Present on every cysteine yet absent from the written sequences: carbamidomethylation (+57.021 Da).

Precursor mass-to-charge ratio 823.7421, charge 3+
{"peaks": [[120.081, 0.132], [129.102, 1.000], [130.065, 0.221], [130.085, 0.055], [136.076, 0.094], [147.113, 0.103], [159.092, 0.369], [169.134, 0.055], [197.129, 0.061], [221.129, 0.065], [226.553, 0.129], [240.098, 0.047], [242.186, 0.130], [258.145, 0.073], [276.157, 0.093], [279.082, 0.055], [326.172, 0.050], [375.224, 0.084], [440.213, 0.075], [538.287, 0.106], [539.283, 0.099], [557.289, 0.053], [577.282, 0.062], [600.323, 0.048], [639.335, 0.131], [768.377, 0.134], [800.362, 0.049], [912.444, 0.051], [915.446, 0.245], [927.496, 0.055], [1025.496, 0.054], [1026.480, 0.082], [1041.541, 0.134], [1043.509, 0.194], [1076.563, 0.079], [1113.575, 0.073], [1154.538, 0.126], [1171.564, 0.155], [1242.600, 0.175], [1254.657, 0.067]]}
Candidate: IKPVENVM[Oxidation]NWAQQFETYVEK (prob. 99%)
Modified residues: oxidation on M8
Chemical formula: C112H169N27O34S
Calculated monoisotopic mass: 2468.2046 Da
Matched intensity: 81%
Bonds covered: 13 of 19
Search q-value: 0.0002
Species: Fervidobacterium pennivorans
Order not shown by the fragments: I1-K2, P3-M8
Identified fragments:
y1 +K	147.113
y2 +E	276.157
y3 +V	375.224
y4 +Y	538.287
y5 +T	639.335
y6 +E	768.377
y7 +F	915.446
y8 +Q	1043.509
y9 +Q	1171.564
y10 +A	1242.600
b2 +IK	242.186
b8	927.496
b9 +N	1041.541
y1-H2O	129.102
y1-NH3	130.085
y2-H2O	258.145
y8-H2O	1025.496
y8-NH3	1026.480
y9-NH3	1154.538
y9-H2O^2+	577.282
internal PV-CO	169.134
internal PV	197.129
internal PVE	326.172
internal PVEN	440.213
internal PVENV	539.283
F immonium	120.081
Y immonium	136.076
W immonium	159.092

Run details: Sample: Fervidobacterium pennivorans DSM 9078. Recorded for this sample: strain: DSM 9078; genome: CP003260. Cleaved with trypsin. Data acquired on Orbitrap Exploris 480.